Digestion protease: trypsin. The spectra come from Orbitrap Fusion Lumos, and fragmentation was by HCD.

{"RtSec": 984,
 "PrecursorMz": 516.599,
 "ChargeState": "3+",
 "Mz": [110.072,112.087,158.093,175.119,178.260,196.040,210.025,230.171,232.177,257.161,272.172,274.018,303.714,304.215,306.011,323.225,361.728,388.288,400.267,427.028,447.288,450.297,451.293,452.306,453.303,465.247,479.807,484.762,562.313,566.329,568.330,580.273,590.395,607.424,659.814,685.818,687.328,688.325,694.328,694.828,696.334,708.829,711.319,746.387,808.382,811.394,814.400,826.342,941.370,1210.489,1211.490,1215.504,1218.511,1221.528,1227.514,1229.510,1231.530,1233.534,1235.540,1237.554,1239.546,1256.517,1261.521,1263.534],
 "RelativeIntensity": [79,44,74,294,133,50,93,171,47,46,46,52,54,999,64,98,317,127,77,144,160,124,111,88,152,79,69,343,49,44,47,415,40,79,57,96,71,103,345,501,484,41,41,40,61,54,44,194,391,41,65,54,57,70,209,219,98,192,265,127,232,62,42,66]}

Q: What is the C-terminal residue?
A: R, arginine.

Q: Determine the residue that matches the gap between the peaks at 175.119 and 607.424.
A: Here the gap is 432.305, a match for lysine (K) with a TMTpro tag with its residue mass of 432.302.

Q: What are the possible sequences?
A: [TMTpro]-C[Carbamidomethyl]DMDDK[TMTpro]R, very strong

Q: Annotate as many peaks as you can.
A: {"y2^2": 304.215, "b2": 580.273, "b5": 941.370, "y5^2": 484.762, "y3^2": 361.728, "y1": 175.119, "b4": 826.342, "y2": 607.424, "b1": 465.247, "y1-NH3": 158.093, "immonium R-NH3": 112.087, "b3": 711.319, "y2-NH3": 590.395}

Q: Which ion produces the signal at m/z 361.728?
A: At m/z 361.728: y3^2, corresponding to the last 3 residues (DKR), charge 2+.

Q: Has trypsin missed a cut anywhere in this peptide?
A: 1 (after K6).